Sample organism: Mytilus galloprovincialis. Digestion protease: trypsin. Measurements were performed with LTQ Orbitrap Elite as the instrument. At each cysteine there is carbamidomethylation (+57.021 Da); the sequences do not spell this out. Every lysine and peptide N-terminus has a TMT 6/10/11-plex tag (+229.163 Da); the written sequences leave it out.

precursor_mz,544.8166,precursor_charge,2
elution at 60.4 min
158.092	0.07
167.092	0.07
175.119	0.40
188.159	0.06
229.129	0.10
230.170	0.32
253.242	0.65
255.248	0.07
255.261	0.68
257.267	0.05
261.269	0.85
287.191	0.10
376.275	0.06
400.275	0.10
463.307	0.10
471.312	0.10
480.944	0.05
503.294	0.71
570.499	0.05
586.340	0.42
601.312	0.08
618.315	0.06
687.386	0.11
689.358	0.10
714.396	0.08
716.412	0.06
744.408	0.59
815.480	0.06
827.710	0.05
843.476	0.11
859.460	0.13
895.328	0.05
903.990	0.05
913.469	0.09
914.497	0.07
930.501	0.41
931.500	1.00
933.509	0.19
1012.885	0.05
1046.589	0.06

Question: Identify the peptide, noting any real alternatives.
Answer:
#1 GIADTGVAR | confident, 99%

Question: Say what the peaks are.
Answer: y1 = 175.119; y5 = 503.294; y6 = 618.315; y7 = 689.358; b1 = 287.191; b2 = 400.275; b3 = 471.312; b4 = 586.340; b5 = 687.386; b6 = 744.408; b7 = 843.476; y1-17 = 158.092; y2-17 = 229.129; a6 = 716.412; a7 = 815.480; intact tag = 230.170

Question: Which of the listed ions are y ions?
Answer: y1, y5, y6 and y7.